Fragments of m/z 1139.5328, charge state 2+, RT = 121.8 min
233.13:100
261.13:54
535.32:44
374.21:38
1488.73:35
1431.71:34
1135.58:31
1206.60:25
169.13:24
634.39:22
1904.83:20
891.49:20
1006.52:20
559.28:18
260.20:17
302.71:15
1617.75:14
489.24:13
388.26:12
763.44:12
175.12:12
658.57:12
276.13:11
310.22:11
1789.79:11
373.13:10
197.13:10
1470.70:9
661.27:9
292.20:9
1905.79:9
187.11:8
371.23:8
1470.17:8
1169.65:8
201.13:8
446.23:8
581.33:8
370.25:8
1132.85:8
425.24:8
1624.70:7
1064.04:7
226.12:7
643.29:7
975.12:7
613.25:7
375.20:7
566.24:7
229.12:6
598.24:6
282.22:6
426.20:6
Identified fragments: {"197.13": "b2-CH4SO", "201.13": "ID-CO internal", "226.12": "PQ internal", "229.12": "ID internal", "233.13": "a2", "260.20": "y2", "261.13": "b2", "276.13": "FQ internal", "370.25": "y3-H2O", "371.23": "y3-NH3", "373.13": "EDQ internal", "374.21": "b3", "375.20": "VFQ internal", "388.26": "y3", "425.24": "b4-CH4SO", "426.20": "PQAE internal", "489.24": "b4", "535.32": "y4", "634.39": "y5", "763.44": "y6", "891.49": "y7", "1006.52": "y8", "1206.60": "y10", "1431.71": "y12", "1488.73": "y13", "1904.83": "y17"}
Proposed sequence: M[Oxidation]IIDGDEGPQAEDQEVFQLK (high, 99%)
Monoisotopic mass: 2277.0471 Da
Backbone bonds with an ion: 13 of 19
Source protein: Putative rRNA methyltransferase (CELE_H06I04.3, Q9N5N9)
Location: 394-413
Protein's organism: Caenorhabditis elegans
Order not shown by the fragments: M1-I2, G5-E7, P9-Q10, A11-E12, L19-K20

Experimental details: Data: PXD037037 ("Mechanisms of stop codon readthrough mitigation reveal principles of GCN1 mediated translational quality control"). Species in the dataset: Caenorhabditis elegans and Homo sapiens. The peptides result from digestion with trypsin. Fragmentation by HCD; spectra measured on Q Exactive HF.